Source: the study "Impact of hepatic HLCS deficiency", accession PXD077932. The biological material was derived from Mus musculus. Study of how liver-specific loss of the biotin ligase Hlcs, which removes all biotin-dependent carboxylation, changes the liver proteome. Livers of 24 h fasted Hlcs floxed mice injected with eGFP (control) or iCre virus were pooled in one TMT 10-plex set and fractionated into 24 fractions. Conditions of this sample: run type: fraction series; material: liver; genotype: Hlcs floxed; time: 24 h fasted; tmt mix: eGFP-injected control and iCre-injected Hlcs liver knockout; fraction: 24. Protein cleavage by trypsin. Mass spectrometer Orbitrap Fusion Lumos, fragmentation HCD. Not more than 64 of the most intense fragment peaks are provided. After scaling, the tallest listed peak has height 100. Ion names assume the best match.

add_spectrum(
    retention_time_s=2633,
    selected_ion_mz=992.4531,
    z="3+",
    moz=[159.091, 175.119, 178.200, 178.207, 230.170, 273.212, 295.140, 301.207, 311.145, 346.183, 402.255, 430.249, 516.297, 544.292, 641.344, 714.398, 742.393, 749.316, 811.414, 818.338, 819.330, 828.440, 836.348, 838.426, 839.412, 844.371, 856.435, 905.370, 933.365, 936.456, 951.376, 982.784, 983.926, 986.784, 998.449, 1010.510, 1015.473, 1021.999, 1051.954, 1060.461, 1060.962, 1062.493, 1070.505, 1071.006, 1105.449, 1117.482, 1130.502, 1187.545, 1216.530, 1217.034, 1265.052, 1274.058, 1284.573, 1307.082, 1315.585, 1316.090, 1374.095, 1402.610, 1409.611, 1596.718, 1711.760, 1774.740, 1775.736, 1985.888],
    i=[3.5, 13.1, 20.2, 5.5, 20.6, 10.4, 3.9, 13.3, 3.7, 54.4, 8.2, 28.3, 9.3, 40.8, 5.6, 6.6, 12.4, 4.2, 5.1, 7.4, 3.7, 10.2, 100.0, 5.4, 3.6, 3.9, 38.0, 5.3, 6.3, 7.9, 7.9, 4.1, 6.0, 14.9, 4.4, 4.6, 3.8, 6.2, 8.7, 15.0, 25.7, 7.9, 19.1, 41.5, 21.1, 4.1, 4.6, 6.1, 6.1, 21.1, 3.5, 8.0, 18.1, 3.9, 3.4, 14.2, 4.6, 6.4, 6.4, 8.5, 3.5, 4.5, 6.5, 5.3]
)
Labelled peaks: y1 175.119, y3 346.183, y8 749.316, y9 836.348, y10 951.376, y12 1105.449, y22++ 1060.461, y23++ 1117.482, y25++ 1216.530, b1 301.207, b2 430.249, b3 544.292, b4 641.344, b5 742.393, b6 856.435, b8 1010.510, b19++ 1070.505, b25++ 1315.585, y9-H2O 818.338, y10-H2O 933.365, y22-NH3++ 1051.954, y26-NH3++ 1265.052, b6-H2O 838.426, b6-NH3 839.412, b7-NH3 936.456, b25-NH3++ 1307.082, a1 273.212, a2 402.255, a3 516.297, a5 714.398, a6 828.440, precursor-NH3+++ 986.784, immonium W 159.091, intact tag 230.170, y22++ iso1 1060.962, b19++ iso1 1071.006
Sequences that fit:
1. [TMT6plex]-AENPTNPGPGGSGYWRPGN[Deamidated]SGSGSDGNR (fairly high, 90%)
Calculated mass: 2974.3393 Da
Backbone bonds with an ion: 13 of 27
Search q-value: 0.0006